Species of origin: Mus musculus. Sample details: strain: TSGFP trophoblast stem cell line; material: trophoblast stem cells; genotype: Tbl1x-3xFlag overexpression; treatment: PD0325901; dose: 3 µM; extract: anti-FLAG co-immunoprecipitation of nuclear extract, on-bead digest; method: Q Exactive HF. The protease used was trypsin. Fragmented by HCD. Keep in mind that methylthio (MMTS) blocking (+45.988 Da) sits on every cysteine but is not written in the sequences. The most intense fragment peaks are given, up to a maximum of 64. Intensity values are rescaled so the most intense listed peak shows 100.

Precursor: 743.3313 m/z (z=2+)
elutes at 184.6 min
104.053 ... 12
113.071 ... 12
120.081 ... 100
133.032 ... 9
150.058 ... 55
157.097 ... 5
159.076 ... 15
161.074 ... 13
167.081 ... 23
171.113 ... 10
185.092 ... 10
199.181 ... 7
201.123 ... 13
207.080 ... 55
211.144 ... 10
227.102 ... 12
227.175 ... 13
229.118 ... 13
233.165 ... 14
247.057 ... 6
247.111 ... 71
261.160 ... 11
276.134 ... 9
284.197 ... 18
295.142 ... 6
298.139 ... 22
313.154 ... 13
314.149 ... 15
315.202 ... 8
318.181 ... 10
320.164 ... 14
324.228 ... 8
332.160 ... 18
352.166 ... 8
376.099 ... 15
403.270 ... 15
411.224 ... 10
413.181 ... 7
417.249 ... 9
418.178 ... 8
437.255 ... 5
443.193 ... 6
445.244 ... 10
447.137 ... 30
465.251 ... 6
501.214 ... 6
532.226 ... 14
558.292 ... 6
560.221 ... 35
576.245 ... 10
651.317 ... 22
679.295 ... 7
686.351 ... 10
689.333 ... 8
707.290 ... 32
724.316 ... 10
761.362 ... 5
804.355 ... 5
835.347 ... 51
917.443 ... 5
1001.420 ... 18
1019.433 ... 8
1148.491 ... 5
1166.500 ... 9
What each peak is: 150.058: y1 | 207.080: y2 | 320.164: y3 | 651.317: y6 | 247.057: b2 | 376.099: b3 | 447.137: b4 | 560.221: b5 | 707.290: b6 | 835.347: b7 | 1019.433: b9 | 1166.500: b10 | 761.362: y7-H2O | 1001.420: b9-H2O | 1148.491: b10-H2O | 532.226: a5 | 679.295: a6 | 157.097: int(PS-CO) | 167.081: int(PS-H2O) | 171.113: int(LG) | 185.092: int(PS) | 227.102: int(PE) | 233.165: int(LF-CO) | 261.160: int(LF) | 276.134: int(FQ) | 298.139: int(PEA) | 314.149: int(PSF-H2O) | 318.181: int(FLG) | 332.160: int(PSF) | 411.224: int(PEAL) | 445.244: int(PSFL) | 558.292: int(PEALF) | 686.351: int(PEALFQ) | 104.053: Imm-M | 120.081: Imm-F
Assignment: CPEALFQPSFLGM 99%
Theoretical neutral mass: 1484.6502 Da | Error: -1.5 ppm | Residues the ladder does not order: C1-P2, P8-S9